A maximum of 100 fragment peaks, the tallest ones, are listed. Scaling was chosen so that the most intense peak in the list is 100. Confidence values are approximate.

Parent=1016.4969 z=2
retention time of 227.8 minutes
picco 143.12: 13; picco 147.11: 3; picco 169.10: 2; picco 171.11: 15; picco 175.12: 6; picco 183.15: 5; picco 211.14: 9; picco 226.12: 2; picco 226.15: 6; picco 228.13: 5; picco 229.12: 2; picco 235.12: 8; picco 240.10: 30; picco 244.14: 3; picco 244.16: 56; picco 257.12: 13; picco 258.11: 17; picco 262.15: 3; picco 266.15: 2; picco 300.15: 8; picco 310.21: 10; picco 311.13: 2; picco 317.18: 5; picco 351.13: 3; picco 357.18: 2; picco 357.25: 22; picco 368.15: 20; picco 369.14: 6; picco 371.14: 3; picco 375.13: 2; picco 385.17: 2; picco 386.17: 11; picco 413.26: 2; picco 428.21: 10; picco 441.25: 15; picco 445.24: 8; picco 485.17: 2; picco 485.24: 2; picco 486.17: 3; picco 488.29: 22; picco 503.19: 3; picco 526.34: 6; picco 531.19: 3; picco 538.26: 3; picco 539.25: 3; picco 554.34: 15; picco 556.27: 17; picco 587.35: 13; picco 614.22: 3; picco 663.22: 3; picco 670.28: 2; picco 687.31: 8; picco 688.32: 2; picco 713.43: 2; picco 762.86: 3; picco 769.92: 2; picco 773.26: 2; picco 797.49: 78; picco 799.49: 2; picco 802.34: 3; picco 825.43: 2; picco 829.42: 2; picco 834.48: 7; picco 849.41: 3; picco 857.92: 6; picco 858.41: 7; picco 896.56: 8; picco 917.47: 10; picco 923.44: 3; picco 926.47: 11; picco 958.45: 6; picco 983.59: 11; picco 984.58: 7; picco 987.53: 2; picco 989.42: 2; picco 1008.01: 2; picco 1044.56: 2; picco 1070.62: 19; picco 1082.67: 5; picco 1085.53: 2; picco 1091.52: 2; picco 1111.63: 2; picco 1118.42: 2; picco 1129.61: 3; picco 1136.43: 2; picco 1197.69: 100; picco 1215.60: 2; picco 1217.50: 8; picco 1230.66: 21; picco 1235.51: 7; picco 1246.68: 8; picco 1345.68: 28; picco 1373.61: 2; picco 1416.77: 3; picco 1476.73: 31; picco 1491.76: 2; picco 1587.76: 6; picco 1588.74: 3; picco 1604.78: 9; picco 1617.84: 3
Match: AVEQQMDC[Carbamidomethyl]SSVPIVMLPK
Estimated confidence: almost certain, 99%
Elemental formula: C86H146N22O28S3 | Theoretical neutral mass: 2030.9839 Da | Precursor mass error: -2.3 ppm | Intensity explained: 67% | Cleavages seen: 15 of 17 | Source protein: DNA replication ATP-dependent helicase/nuclease DNA2 (DNA2, P51530) | Location: 408-425 | Organism: Homo sapiens | Observed mass: 2030.979 Da
Fragment ions: {"143.12": "a(2)", "147.11": "y(1)", "171.11": "b(2)", "183.15": "int(PI-CO)", "211.14": "int(PI)", "226.15": "y(2)-H2O", "229.12": "int(VE)", "240.10": "int(EQ-H2O)", "244.16": "y(2)", "257.12": "int(QQ)", "258.11": "int(EQ)", "300.15": "b(3)", "310.21": "int(VPI)", "357.18": "int(VEQ)", "357.25": "y(3)", "368.15": "int(EQQ-H2O)", "375.13": "int(QMD)", "386.17": "int(EQQ)", "428.21": "b(4)", "441.25": "int(PIVM)", "488.29": "y(4)", "503.19": "int(QQMD)", "538.26": "b(5)-H2O", "539.25": "b(5)-NH3", "554.34": "int(PIVML)", "556.27": "b(5)", "587.35": "y(5)", "670.28": "b(6)-NH3", "687.31": "b(6)", "797.49": "y(7)", "802.34": "b(7)", "857.92": "y(15)-H2O²⁺", "858.41": "y(15)-NH3²⁺", "896.56": "y(8)", "983.59": "y(9)", "1070.62": "y(10)", "1118.42": "b(10)-H2O", "1136.43": "b(10)", "1217.50": "b(11)-H2O", "1230.66": "y(11)", "1235.51": "b(11)", "1345.68": "y(12)", "1476.73": "y(13)", "1587.76": "y(14)-NH3", "1604.78": "y(14)"}

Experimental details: This sample is of Homo sapiens origin. Recorded for this sample: strain: K562; treatment: none (nuclear proteome); extract: nuclear extract, FASP digest; method: label-free, SAX fractionation; fraction: SAX pH 11. Proteins were cut into peptides with trypsin. Note that fragmentation was by HCD.